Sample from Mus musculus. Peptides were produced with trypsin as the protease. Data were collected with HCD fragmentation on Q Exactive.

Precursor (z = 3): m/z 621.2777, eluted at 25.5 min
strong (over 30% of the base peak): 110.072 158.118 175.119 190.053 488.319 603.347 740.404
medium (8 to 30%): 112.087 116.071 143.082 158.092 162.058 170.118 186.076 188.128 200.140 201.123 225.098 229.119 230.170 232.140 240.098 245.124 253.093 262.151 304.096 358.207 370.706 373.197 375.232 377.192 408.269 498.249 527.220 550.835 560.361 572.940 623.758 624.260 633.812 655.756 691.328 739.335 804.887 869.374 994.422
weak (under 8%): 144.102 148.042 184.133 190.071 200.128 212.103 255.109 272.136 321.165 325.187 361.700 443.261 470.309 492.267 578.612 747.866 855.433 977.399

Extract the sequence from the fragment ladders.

The precursor's neutral mass is 1860.811 Da, given m/z 621.2777 and charge 3+.

y fragments, read from the C-terminus, starting with one water and one proton (19.018):
y1 175.119: +156.101 = R
y2 262.151: +87.032 = S
y3 375.232: +113.081 = L/I
y4 488.319: +113.087 = L/I
y5 603.347: +115.028 = D
y6 740.404: +137.057 = H
y7 855.433: +115.029 = D
What is left from the last y ion to MH+: 1006.39 = residues not identified by this step

Series: b; read from: N-terminus; start: a proton (1.007):
b1 190.053: +189.046 = M(+15.99) with the terminal +42.01
b2 304.096: +114.043 = N

Between the cleavages of b 304.096 and y 855.433, by the precursor mass: 703.30 = residues not identified by this step

Combined: [Acetyl]-M[Oxidation]N(703.30 Da)DHDLLSR. These steps give only the mass of each gap. Each L may be isoleucine.

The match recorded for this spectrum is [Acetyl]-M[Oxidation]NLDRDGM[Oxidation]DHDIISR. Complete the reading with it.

LDRDGM[Oxidation] weighs 703.296, for the gap of 703.30.
Peptide mass: 1860.809 Da (calculated).

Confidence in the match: confident
Interpreted peaks: Imm-H 110.072 | Imm-R-NH3 112.087 | y1-NH3 158.092 | a1 162.058 | y1 175.119 | b1 190.053 | int IS 201.123 | int DH-CO 225.098 | int LD 229.119 | b2-CH4SO 240.098 | y2-NH3 245.124 | int DH 253.093 | y2 262.151 | int DR 272.136 | b2 304.096 | y3-NH3 358.207 | y6-H2O++ 361.700 | y6++ 370.706 | y3 375.232 | y4-H2O 470.309 | y4 488.319 | y5 603.347 | b6-CH4SO 739.335 | y6 740.404 | y7 855.433